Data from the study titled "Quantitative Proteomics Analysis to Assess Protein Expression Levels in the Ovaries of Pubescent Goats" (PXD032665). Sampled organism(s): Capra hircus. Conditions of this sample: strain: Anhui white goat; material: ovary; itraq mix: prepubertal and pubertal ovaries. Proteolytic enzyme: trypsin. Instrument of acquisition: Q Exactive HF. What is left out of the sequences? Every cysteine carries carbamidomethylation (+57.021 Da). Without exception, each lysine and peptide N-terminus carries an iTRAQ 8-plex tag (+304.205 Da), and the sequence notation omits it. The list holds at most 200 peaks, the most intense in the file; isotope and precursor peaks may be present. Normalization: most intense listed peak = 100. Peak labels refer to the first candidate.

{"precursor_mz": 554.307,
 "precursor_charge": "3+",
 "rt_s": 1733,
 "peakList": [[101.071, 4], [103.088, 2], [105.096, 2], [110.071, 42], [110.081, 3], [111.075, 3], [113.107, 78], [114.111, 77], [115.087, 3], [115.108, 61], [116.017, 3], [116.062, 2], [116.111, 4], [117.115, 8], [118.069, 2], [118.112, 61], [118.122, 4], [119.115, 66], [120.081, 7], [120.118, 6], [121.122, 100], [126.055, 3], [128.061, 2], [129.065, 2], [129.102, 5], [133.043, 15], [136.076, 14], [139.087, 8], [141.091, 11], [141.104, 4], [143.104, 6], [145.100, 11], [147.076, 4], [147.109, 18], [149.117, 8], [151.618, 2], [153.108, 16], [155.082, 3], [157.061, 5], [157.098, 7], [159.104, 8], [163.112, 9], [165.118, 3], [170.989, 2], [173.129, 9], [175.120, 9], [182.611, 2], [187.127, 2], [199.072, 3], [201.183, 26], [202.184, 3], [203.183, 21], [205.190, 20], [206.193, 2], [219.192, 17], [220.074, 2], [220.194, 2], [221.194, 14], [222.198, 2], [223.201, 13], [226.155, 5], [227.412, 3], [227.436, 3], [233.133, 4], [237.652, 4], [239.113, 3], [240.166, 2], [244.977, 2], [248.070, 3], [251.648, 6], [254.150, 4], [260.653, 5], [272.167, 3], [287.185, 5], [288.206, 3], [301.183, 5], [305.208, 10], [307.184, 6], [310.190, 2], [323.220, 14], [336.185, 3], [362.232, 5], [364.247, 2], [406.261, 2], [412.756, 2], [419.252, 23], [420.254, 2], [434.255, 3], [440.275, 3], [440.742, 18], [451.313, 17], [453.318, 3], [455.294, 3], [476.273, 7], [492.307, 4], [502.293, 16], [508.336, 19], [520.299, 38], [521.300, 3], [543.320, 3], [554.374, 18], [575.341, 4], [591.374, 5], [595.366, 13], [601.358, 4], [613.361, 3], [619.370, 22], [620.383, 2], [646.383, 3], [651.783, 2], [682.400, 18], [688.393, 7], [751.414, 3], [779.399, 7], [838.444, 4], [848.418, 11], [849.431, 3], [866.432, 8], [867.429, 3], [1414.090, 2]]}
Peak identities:
- tag reporter, 113.107
- tag reporter, 114.111
- tag reporter, 115.108
- tag reporter, 116.111
- tag reporter, 117.115
- tag reporter, 118.112
- tag reporter, 118.122
- tag reporter, 119.115
- tag reporter, 120.118
- tag reporter, 121.122
- imm(C(cam)), 133.043
- cleaved tag, 305.208
- b1+, 419.252
- b1+ M+1, 420.254
- y1+, 451.313
- a2+, 492.307
- b2-H2O+, 502.293
- y2+, 508.336
- b2+, 520.299
- b2+ M+1, 521.300
- a3+, 591.374
- y3+, 595.366
- b3-H2O+, 601.358
- b3+, 619.370
- y4+, 682.400
- b4+, 779.399
- b5-H2O+, 848.418
- b5+, 866.432
- b5+ M+1, 867.429
Proposed peptide: NTVCSLSSGK
Certainty: high, 99%
Also possible: none
Modifications: only the fixed ones
Monoisotopic mass: 1659.9075 Da
Intensity explained: 56%
Cleavages seen: 9 of 9
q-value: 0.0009
Stretches of unproven order: none